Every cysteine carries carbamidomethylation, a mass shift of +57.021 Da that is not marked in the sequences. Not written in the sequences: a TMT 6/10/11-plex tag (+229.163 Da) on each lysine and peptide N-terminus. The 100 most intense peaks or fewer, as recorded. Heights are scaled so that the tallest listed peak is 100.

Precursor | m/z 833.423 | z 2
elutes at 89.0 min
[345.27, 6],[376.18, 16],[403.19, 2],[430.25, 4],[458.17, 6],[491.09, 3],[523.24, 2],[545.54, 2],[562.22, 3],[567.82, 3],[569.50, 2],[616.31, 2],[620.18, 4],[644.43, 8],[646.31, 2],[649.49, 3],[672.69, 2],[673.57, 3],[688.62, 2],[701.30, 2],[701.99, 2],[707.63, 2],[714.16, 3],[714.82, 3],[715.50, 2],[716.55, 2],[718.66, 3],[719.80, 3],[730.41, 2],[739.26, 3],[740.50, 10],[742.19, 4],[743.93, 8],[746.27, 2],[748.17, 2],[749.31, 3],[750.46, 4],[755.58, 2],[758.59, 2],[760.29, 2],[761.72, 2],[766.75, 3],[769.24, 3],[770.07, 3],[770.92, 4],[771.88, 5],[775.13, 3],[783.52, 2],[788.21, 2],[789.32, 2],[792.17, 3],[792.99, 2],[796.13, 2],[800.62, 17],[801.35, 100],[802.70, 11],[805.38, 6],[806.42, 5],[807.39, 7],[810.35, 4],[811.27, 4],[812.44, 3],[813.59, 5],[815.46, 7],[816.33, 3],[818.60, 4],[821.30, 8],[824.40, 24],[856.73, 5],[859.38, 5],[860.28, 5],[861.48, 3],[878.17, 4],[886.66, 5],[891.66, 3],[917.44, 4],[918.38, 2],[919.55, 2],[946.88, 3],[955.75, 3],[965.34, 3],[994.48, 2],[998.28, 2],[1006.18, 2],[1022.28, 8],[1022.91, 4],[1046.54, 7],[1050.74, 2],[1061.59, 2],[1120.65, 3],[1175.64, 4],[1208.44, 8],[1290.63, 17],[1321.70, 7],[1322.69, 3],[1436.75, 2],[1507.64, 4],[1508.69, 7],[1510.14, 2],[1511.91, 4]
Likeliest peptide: DLWGSEEQ[Deamidated]DK (firm, 99%)
Modified residues: deamidation on Q8; Calculated monoisotopic mass: 1664.8299 Da; Share of listed intensity explained: 20%; Organism: Paratrimastix pyriformis; Neutral mass: 1664.831 Da; Residues whose order the peaks leave open: L2-W3, G4-E6
Annotated peaks:
- 824.40: parent-H2O^2+
- 1290.63: b9
- 376.18: y1
- 644.43: b3
- 1321.70: y9
- 1046.54: b7
- 345.27: b1
- 430.25: a2
- 1175.64: b8
- 917.44: b6
- 1322.69: y9 M+1
- 918.38: b6 M+1
- 616.31: a3

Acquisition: The specimen is from Paratrimastix pyriformis. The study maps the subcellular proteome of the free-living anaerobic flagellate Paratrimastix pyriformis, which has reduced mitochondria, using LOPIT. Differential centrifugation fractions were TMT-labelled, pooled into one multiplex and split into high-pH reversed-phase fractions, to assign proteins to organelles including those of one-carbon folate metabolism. Recorded for this sample: material: cells; tmt channels: differential centrifugation subcellular fractions (LOPIT). For digestion, trypsin was used. Acquisition: CID on Orbitrap Fusion. The fragment scans are low resolution (about ±0.5 m/z).